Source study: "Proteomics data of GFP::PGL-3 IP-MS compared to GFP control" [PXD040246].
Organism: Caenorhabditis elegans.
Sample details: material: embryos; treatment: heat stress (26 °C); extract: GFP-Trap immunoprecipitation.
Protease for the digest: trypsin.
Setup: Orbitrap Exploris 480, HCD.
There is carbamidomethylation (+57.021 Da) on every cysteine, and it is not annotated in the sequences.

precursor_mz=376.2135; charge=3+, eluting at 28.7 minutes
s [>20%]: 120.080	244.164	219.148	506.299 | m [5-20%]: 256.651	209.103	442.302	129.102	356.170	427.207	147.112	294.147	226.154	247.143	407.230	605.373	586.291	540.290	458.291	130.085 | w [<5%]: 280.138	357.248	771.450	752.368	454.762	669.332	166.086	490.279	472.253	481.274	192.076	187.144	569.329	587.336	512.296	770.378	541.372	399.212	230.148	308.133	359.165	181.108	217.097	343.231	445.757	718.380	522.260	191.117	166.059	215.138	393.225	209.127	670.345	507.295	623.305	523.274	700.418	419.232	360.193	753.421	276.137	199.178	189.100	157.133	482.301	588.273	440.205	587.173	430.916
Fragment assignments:
147.11 y1 +K
244.16 y2 +P
357.25 y3 +L
458.29 y4 +T
587.34 y5 +E
700.42 y6 +L
771.45 y7 +A
454.76 y8++ +H
490.28 y9++ +A
356.17 b3 +FAH
427.21 b4 +A
540.29 b5 +L
669.33 b6 +E
770.38 b7 +T
129.10 y1-H2O
130.09 y1-NH3
226.15 y2-H2O
569.33 y5-H2O
445.76 y8-H2O++
481.27 y9-H2O++
752.37 b7-H2O
191.12 a2
399.21 a4
512.30 a5
181.11 internal AH-CO
187.14 internal TL-CO
209.10 internal AH
215.14 internal TL
280.14 internal AHA
393.23 internal AHAL
120.08 imm(F)
What it could be:
- FAHALETLPK (prob. 99%)
PTMs: none
Monoisotopic mass: 1125.6182 Da
Explained intensity: 62%
Cleavages seen: 9 of 9
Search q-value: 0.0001
Neutral mass: 1125.619 Da